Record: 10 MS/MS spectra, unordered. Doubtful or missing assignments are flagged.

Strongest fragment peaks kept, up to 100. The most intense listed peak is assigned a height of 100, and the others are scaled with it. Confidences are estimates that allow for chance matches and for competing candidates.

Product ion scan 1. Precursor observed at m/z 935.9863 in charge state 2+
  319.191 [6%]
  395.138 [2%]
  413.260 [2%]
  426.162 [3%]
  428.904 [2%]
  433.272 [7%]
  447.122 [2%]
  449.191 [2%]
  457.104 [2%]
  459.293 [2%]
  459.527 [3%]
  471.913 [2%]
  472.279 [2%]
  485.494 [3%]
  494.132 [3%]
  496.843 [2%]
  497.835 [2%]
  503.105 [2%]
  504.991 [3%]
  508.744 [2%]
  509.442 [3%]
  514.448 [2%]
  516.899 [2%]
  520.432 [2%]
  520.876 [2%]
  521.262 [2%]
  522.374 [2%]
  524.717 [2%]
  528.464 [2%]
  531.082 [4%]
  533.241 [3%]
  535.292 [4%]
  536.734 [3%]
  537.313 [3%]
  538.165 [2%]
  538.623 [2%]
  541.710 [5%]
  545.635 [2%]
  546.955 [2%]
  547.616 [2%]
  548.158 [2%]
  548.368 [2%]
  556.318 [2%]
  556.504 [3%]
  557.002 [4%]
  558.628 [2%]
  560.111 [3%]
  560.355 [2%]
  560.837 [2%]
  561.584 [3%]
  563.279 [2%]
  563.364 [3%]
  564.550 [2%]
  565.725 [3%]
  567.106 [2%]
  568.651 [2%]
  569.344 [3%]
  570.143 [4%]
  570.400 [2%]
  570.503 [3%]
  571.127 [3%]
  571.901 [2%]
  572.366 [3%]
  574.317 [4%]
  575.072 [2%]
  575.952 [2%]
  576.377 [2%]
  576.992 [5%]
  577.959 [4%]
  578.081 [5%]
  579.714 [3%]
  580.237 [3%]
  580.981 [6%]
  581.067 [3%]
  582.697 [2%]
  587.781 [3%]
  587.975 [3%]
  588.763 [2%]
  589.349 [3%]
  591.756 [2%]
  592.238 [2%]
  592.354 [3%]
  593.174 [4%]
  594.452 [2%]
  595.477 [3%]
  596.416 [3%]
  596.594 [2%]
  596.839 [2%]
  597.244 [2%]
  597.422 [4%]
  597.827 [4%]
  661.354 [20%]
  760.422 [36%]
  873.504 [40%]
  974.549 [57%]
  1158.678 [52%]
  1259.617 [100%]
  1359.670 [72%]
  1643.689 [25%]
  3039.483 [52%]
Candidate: FYDASEALTLVSDIAGAK
Reliability: 90%
Explained intensity: 30% | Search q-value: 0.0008 | Species: Clostridioides difficile | Neutral mass: 1869.958 Da
Fragment annotation: 974.549 = y10, 1158.678 = y12, 873.504 = y9, 760.422 = y8, 661.354 = y7, 574.317 = y6, 426.162 = b3, 556.318 = y6-H2O, 459.293 = y5

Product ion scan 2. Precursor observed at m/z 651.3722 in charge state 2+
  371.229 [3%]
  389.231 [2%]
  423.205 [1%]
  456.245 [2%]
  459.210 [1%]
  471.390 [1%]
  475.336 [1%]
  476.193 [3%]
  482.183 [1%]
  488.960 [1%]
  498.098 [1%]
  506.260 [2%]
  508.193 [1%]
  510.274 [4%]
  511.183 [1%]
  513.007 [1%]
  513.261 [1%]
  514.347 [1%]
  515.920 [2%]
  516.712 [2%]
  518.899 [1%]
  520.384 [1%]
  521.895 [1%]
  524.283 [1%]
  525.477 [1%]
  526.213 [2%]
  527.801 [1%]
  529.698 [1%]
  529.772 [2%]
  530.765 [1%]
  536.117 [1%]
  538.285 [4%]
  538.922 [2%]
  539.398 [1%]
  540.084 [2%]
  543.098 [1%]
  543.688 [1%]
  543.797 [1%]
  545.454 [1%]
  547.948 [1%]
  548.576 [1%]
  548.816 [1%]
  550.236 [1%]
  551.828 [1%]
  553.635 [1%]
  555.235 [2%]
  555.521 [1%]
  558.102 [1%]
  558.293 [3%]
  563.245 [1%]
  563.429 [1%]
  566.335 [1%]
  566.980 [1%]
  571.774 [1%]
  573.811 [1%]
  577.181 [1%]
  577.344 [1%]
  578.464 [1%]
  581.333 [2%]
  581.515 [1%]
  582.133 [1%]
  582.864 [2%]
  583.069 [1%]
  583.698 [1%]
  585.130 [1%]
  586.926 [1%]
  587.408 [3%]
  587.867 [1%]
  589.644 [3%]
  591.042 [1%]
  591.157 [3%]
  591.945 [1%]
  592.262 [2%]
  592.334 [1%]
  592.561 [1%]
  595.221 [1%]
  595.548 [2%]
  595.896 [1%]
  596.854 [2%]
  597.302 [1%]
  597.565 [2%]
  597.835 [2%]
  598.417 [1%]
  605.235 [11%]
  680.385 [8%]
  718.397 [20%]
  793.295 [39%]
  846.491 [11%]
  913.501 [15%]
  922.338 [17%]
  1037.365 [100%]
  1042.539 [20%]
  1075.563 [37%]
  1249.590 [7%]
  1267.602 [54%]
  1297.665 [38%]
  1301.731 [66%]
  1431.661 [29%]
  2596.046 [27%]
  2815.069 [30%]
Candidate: ILNDKLTDELK
Reliability: 98%
Explained intensity: 28% | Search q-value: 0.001 | Species: Clostridioides difficile | Neutral mass: 1300.730 Da
Fragment annotation: 1301.731 = p, 1075.563 = y9, 1042.539 = b9, 718.397 = y6, 913.501 = b8, 846.491 = y7, 538.285 = y9^2, 371.229 = y3-H2O, 456.245 = b4, 529.772 = y9-NH3^2, 566.335 = b5-H2O, 513.261 = b9-NH3^2

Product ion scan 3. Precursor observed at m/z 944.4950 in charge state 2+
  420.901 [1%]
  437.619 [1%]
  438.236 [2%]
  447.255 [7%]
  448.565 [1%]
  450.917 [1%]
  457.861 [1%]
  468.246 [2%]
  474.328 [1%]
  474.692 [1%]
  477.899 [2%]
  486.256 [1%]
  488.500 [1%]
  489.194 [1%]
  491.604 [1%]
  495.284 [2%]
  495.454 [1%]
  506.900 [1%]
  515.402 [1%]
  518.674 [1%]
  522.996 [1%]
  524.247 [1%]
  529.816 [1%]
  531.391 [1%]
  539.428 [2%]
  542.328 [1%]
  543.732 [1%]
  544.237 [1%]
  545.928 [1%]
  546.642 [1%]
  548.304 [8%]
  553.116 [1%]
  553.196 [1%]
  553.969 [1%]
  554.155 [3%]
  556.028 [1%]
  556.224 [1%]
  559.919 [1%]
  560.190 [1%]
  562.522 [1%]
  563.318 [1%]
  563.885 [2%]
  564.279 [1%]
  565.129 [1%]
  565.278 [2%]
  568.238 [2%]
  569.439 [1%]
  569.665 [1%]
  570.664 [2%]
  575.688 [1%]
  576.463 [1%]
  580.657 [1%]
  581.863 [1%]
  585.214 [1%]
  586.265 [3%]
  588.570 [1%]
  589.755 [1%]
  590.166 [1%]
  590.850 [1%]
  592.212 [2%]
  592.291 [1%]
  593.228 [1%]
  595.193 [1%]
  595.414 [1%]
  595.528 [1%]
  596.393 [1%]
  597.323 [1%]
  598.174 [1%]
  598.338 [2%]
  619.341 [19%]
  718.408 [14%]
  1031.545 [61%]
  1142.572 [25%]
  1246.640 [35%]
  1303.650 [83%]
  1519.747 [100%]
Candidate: VVAVSEGSQGQQVATSVNK
Reliability: 90%
Explained intensity: 80% | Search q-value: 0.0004 | Species: Clostridioides difficile | Neutral mass: 1886.975 Da
Fragment annotation: 1519.747 = y15, 1303.650 = y13, 1031.545 = y10, 1246.640 = y12, 1142.572 = y11-NH3, 619.341 = y6, 718.408 = y7, 548.304 = y5, 447.255 = y4

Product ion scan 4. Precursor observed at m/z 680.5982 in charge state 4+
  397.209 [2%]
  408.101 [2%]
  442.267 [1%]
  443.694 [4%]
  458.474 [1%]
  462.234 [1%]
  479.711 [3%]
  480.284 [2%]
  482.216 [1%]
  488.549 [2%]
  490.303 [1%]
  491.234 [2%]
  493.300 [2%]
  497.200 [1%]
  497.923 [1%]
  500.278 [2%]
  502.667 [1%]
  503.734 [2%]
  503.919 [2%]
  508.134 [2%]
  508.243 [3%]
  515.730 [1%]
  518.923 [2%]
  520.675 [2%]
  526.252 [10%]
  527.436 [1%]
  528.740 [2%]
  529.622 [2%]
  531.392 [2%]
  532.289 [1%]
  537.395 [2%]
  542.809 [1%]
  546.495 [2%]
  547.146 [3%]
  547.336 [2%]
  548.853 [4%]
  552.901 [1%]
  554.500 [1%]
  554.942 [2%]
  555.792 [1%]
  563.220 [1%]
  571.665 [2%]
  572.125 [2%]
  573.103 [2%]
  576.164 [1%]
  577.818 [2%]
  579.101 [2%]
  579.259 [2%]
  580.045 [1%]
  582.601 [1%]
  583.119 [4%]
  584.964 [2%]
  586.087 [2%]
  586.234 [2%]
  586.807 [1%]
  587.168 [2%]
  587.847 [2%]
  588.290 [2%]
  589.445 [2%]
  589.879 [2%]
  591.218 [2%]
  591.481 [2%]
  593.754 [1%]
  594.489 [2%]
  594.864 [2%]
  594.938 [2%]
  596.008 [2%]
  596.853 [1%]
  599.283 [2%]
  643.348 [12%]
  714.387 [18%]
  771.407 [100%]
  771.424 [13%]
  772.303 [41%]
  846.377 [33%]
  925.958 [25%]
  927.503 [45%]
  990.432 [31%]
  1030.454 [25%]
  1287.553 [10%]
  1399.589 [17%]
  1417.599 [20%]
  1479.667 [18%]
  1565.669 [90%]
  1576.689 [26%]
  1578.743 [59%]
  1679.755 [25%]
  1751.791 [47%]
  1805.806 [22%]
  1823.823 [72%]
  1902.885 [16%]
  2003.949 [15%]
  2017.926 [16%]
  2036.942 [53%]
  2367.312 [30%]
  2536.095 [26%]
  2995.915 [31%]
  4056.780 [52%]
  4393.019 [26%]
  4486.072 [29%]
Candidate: KDDGM[Oxidation]SKPMMITGAVITGVGAYAVYK
Reliability: 35%
Competing matches: KDDGMSKPMM[Oxidation]ITGAVITGVGAYAVYK, probability 30%; KDDGMSKPMM[Oxidation]LTGAVLTGVGAYAVYK, probability 20%; KDDGMSKPM[Oxidation]MITGAVITGVGAYAVYK, probability 5%
Neutral mass: 2718.364 Da
Fragment annotation, assuming the first: 771.407 = y7, 1578.743 = b15, 927.503 = y9, 1479.667 = b14, 714.387 = y6, 643.348 = y5, 480.284 = y4, 563.220 = b5

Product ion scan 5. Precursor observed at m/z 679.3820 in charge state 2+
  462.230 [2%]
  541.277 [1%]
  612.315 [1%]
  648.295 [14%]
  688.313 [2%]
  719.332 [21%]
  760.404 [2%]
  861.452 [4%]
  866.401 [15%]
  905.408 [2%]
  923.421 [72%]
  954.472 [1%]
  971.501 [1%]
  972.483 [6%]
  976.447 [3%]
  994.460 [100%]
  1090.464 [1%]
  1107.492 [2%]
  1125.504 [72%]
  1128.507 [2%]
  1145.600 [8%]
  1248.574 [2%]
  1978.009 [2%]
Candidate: IVGVQTANIPSMK
Reliability: 90%
Explained intensity: 6% | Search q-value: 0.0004 | Species: Clostridioides difficile | Neutral mass: 1356.749 Da
Fragment annotation: 1145.600 = y11, 972.483 = y9-NH3, 861.452 = y8, 462.230 = y4, 760.404 = y7, 971.501 = y9-H2O

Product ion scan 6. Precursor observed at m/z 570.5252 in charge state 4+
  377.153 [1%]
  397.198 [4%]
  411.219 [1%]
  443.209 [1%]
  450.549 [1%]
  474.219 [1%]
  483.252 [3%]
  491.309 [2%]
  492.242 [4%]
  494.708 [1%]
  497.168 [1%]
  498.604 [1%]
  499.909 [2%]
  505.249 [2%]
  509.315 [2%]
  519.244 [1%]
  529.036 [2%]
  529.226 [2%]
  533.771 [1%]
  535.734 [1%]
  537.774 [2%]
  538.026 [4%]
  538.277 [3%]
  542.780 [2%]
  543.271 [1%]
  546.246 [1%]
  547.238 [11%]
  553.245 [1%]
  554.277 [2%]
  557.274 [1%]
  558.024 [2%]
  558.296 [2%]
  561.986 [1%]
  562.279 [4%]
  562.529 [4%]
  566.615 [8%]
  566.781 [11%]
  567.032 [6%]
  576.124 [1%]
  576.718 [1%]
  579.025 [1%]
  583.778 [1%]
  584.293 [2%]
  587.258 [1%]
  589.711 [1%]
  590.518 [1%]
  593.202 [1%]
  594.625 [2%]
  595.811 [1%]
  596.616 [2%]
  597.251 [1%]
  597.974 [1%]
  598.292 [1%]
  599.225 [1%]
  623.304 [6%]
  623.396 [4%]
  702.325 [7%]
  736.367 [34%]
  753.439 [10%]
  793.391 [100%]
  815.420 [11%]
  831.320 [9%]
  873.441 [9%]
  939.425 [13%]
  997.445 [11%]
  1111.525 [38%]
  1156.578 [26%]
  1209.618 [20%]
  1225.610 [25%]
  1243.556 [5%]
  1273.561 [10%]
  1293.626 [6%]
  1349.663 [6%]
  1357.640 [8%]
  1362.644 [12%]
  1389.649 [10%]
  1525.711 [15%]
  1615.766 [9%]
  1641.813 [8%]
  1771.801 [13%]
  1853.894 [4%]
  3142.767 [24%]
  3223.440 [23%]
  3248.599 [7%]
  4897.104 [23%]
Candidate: RGMEVEAVHFHSYPFTSER
Reliability: 90%
Explained intensity: 19% | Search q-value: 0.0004 | Species: Clostridioides difficile | Neutral mass: 2278.072 Da
Fragment annotation: 736.367 = y6, 1156.578 = b10, 1525.711 = b13-H2O, 1362.644 = b12-H2O, 1389.649 = y11-H2O, 702.325 = b6, 1293.626 = b11, 492.242 = y4, 505.249 = b9^2, 596.616 = b15^3, 474.219 = b4

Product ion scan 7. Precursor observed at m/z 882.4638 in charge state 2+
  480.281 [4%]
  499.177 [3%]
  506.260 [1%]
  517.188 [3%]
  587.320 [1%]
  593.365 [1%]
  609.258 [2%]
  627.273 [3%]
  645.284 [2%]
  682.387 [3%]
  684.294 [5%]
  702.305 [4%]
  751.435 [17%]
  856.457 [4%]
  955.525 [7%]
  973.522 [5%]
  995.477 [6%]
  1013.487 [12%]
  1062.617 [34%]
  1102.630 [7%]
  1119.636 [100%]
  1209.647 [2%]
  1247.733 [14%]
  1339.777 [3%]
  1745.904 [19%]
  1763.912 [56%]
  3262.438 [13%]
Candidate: GTQDDKGPTISAIYAVK
Reliability: 90%
Explained intensity: 80% | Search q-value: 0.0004 | Species: Clostridioides difficile | Neutral mass: 1762.913 Da
Fragment annotation: 1119.636 = y11, 1763.912 = p, 1062.617 = y10, 751.435 = y7, 1247.733 = y12, 1013.487 = b10, 995.477 = b10-H2O, 684.294 = b7-H2O, 702.305 = b7, 480.281 = y4, 517.188 = b5, 499.177 = b5-H2O, 627.273 = b6-H2O, 645.284 = b6, 593.365 = y5

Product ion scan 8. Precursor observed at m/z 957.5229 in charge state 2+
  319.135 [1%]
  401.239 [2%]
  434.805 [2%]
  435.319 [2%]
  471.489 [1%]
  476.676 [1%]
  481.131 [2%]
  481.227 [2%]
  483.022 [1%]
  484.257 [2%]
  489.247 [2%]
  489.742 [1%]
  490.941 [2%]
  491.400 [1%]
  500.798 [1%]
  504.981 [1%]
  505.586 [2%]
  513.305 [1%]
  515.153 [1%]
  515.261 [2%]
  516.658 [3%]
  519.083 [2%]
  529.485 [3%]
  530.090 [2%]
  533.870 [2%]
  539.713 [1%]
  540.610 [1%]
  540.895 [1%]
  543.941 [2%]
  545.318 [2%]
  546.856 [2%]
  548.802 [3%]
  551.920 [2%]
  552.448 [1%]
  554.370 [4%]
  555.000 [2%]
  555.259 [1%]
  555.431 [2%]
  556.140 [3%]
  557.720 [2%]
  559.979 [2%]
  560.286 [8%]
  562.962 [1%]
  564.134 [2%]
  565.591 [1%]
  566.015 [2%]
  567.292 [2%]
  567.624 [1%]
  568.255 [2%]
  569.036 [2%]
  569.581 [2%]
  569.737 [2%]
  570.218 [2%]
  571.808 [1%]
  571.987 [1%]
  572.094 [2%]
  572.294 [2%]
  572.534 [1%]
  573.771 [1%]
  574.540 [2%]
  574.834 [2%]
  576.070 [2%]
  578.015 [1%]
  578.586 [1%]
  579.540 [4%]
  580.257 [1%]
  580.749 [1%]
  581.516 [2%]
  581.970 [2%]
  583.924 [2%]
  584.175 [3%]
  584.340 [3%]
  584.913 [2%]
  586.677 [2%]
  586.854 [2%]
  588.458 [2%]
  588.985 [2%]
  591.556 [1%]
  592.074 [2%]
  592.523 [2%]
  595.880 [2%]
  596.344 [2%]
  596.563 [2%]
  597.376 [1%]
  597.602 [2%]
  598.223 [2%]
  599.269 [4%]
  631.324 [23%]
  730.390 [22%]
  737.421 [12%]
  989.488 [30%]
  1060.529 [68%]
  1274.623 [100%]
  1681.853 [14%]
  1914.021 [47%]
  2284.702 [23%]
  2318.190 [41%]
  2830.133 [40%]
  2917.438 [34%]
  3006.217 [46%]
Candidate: VLELGKDVAMQVAAMNPK
Reliability: 90%
Explained intensity: 47% | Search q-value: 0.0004 | Species: Clostridioides difficile | Neutral mass: 1913.031 Da
Fragment annotation: 1274.623 = y12, 1060.529 = y10, 1914.021 = p, 989.488 = y9, 631.324 = y6, 730.390 = y7, 737.421 = b7-H2O, 560.286 = y5, 489.247 = y4

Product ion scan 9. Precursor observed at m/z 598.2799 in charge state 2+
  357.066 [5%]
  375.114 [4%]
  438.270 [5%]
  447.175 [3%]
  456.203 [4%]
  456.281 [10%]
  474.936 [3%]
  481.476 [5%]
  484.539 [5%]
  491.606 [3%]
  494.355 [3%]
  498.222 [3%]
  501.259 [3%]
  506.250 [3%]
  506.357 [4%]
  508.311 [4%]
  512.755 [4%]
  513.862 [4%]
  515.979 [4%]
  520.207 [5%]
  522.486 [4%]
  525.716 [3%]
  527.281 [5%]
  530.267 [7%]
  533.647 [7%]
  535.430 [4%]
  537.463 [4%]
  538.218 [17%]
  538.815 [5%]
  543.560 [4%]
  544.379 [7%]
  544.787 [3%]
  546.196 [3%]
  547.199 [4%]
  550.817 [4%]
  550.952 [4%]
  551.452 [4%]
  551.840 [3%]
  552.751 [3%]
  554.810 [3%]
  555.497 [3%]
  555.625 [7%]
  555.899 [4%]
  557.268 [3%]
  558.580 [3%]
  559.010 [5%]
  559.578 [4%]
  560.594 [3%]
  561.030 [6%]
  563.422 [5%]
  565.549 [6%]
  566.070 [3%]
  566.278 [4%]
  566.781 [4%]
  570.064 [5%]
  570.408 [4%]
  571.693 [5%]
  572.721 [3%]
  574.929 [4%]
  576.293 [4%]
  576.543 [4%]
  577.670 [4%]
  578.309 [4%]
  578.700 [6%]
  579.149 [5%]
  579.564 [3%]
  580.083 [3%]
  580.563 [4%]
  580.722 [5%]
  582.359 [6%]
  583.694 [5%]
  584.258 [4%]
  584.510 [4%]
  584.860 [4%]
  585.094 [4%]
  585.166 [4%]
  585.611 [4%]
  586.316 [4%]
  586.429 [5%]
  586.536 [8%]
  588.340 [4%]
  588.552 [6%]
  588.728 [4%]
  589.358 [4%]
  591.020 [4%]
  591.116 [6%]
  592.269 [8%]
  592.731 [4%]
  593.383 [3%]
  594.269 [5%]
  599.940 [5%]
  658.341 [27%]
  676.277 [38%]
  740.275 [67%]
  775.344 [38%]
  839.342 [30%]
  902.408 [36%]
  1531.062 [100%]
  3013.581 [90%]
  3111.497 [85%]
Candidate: LDKVSDEDM[Oxidation]K
Reliability: 90%
Explained intensity: 30% | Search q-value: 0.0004 | Species: Clostridioides difficile | Neutral mass: 1194.545 Da
Fragment annotation: 740.275 = y6, 676.277 = y6-CH4SO, 775.344 = y7-CH4SO, 902.408 = b8, 839.342 = y7, 658.341 = b6, 538.218 = y4, 456.281 = b4, 520.207 = y4-H2O, 438.270 = b4-H2O, 566.781 = p-CH4SO^2 M+1, 566.278 = p-CH4SO^2

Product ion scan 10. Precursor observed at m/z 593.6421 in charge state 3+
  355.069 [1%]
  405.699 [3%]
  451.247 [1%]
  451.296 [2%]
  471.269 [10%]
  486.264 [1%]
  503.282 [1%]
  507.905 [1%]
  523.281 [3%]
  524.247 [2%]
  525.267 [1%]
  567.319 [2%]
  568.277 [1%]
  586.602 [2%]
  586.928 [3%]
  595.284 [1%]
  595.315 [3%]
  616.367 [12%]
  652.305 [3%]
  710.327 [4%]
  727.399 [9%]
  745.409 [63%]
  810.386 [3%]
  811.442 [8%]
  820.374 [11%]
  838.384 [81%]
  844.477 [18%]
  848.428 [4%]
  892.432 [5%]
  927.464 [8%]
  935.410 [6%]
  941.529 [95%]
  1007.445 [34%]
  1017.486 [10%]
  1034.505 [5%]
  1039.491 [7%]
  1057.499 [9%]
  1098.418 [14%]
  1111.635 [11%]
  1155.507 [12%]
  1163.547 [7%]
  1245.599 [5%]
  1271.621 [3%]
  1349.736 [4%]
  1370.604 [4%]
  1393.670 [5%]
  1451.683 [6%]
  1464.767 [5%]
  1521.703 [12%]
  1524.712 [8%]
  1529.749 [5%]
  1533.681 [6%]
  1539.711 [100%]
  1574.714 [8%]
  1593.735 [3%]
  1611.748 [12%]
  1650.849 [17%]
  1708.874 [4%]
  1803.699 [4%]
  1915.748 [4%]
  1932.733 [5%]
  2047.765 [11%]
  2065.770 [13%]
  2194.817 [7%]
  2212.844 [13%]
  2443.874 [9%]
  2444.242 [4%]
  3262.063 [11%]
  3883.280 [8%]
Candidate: AGWDTHGLPVEIQVEK
Reliability: 99%
Explained intensity: 45% | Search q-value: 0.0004 | Species: Clostridioides difficile | Neutral mass: 1777.904 Da
Fragment annotation: 941.529 = y8, 838.384 = b8, 745.409 = y6, 844.477 = y7, 1650.849 = y14, 616.367 = y5, 1111.635 = y10, 820.374 = b8-H2O, 471.269 = y8^2, 727.399 = y6-H2O, 1163.547 = b11, 1034.505 = b10, 1464.767 = y13, 1349.736 = y12, 810.386 = a8, 503.282 = y4

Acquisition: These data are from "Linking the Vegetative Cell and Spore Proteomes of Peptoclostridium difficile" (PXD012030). The sample originates from Clostridioides difficile 630. Bead-beating lysis, reduction/alkylation, Lys-C/trypsin digestion, C18 desalting, ZIC-HILIC fractionation into 10 fractions; nanoLC C18 (120 min gradient) on Apex Ultra 7 T FT-ICR, data-dependent MS/MS; 15N metabolic labelling of vegetative cells. Sample conditions: strain: 630; method: 15N metabolic labelling; ZIC-HILIC fractionation; nanoLC FT-ICR MS/MS. Cleaved with trypsin.